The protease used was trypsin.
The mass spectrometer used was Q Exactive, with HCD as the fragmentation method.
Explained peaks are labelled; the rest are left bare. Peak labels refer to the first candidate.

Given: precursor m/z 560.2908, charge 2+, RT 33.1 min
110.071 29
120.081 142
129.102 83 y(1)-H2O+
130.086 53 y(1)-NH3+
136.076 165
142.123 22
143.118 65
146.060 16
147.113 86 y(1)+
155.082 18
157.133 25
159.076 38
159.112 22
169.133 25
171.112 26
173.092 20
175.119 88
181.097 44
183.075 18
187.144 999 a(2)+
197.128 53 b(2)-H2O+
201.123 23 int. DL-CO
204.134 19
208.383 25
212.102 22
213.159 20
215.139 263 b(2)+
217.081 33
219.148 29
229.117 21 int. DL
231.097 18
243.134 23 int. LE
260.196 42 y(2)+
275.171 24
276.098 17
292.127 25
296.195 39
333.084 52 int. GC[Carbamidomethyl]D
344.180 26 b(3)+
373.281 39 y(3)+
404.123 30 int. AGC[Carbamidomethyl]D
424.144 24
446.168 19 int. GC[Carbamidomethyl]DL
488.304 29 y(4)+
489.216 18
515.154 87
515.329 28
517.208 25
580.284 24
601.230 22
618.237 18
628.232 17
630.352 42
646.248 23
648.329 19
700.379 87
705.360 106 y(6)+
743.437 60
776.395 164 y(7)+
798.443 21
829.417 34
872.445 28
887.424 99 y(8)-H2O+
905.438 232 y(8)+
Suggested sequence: TLEAGC[Carbamidomethyl]DLLK
Assignment confidence: 0.99
Monoisotopic mass: 1118.5642 Da | Mass error: +2.6 ppm | Share of listed intensity explained: 60% | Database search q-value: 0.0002 | Measured neutral mass: 1118.567 Da